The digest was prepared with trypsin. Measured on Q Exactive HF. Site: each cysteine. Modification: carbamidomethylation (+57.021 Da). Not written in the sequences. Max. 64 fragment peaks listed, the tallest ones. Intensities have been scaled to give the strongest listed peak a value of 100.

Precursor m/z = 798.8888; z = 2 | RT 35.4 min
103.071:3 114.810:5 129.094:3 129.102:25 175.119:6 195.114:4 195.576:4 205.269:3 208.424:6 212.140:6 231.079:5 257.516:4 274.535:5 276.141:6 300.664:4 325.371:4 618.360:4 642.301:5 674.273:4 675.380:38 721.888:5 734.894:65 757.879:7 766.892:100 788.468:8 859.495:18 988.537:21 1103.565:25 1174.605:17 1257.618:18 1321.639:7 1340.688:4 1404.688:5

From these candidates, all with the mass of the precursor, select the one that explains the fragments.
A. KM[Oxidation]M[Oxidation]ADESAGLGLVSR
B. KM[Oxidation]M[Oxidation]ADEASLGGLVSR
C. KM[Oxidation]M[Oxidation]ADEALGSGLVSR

(C)

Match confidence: 99%
Ion assignments: {"y1": 175.119, "y6": 618.360, "y7": 675.380, "y8": 788.468, "y9": 859.495, "y10": 988.537, "y11": 1103.565, "y12": 1174.605, "y13": 1321.639, "b2": 276.141, "y14-CH4SO": 1404.688, "b2-CH4SO": 212.140, "p-CH4SO 2+": 766.892}